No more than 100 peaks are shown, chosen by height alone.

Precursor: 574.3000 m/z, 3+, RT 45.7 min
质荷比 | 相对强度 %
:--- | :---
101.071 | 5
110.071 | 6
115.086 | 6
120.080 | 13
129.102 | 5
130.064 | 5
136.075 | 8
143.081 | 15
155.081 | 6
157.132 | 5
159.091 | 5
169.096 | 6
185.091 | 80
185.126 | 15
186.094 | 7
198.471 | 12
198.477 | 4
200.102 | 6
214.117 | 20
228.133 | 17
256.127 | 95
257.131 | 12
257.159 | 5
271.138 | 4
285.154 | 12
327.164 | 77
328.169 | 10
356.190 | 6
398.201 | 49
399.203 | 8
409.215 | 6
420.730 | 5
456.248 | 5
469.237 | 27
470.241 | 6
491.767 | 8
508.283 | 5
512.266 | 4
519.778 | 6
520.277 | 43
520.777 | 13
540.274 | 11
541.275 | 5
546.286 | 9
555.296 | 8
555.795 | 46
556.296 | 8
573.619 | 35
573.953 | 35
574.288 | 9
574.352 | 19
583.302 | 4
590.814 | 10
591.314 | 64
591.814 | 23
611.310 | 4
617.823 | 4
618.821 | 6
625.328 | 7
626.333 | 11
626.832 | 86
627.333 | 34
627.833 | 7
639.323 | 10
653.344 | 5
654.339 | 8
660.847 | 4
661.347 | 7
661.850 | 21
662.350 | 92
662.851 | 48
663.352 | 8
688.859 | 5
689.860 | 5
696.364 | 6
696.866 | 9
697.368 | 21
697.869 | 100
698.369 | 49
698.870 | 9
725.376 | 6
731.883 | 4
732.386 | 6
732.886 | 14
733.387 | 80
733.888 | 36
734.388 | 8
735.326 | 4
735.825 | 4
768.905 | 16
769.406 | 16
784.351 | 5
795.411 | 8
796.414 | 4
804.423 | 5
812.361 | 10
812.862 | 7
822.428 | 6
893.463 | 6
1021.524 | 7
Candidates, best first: {"[Acetyl]-AAAAAAAAAPGEAAEGRPR": 0.90}
Mods: acetylation on the N-terminus; Molecular formula: C71H117N25O25; Monoisotopic mass: 1719.8652 Da; Error: +7.5 ppm; Explained intensity: 70%; Residues the ladder does not order: P10-R17, P18-R19
Peak annotations: b2 (185.091) | b2 M+1 (186.094) | a3 (228.133) | b3 (256.127) | b3 M+1 (257.131) | b4 (327.164) | b4 M+1 (328.169) | b5 (398.201) | b5 M+1 (399.203) | b6 (469.237) | b6 M+1 (470.241) | y10++ (520.277) | y10++ M+1 (520.777) | b7 (540.274) | b7 M+1 (541.275) | y11++ (555.795) | y11++ M+1 (556.296) | y12++ (591.314) | y12++ M+1 (591.814) | b8 (611.310) | y13-H2O++ (617.823) | y13++ (626.832) | y13++ M+1 (627.333) | y13++ M+2 (627.833) | y14-H2O++ (653.344) | y14++ (662.350) | y14++ M+1 (662.851) | y14++ M+2 (663.352) | y15-H2O++ (688.859) | y15++ (697.869) | y15++ M+1 (698.369) | y15++ M+2 (698.870) | b17++ (725.376) | y16++ (733.387) | y16++ M+1 (733.888) | y16++ M+2 (734.388) | y17++ (768.905) | y17++ M+1 (769.406) | y18-H2O++ (795.411) | y18++ (804.423) | y10-H2O (1021.524)

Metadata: Material from Homo sapiens was analysed. Sample details: strain: HEK293; material: cells; method: SILAC labelling; fraction: 07. The spectra were recorded with HCD fragmentation.